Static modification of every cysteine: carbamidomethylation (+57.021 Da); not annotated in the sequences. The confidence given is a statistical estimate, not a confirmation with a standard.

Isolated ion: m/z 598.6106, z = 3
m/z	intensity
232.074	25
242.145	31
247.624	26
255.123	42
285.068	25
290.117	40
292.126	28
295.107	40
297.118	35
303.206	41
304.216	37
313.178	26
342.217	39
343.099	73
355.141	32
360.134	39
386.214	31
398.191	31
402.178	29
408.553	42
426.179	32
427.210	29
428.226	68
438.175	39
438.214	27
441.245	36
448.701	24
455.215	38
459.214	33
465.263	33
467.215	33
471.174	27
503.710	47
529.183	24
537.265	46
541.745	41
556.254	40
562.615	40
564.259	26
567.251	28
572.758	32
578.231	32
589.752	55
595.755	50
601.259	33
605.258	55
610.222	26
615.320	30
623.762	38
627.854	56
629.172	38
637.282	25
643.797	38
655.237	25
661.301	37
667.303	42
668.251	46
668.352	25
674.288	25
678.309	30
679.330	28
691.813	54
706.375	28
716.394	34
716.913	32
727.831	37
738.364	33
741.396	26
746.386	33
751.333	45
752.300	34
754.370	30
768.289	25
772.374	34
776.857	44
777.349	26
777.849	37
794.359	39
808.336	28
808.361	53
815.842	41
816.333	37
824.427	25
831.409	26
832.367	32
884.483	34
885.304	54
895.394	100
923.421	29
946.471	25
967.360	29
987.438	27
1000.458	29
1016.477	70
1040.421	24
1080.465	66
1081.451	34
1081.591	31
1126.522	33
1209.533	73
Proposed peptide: LQACLQGQSGADM(+15.99)DKR (90%)
Molecular formula: C70H120N24O27S2; Calculated mass: 1792.8196 Da; Precursor mass error: -5.4 ppm; Share of listed intensity explained: 17%; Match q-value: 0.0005; Protein: SH3 domain-binding protein 1 (Sh3bp1, P55194); Location: 53-68; Protein's organism: Mus musculus
Fragment annotation:
b(4)-18: 455.22
y(9)-17^2: 503.71
y(11)-18^2: 595.76
y(12)^2: 661.30
y(6): 751.33
b(7)-17: 754.37
y(14)^2: 776.86
y(7): 808.36
y(15)-17^2: 832.37
y(8): 895.39
y(10)-64: 1016.48
y(10): 1080.47

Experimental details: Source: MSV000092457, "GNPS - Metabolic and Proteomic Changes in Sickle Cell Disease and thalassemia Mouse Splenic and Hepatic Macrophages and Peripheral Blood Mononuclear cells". Sample: Mus musculus. Sample details: material: spleen macrophages; health: beta-thalassemia; genotype: Hbbth3/+ (heterozygous beta1/beta2 globin deletion). Protein digestion was performed with trypsin. Mass spectrometer used: timsTOF Pro 2.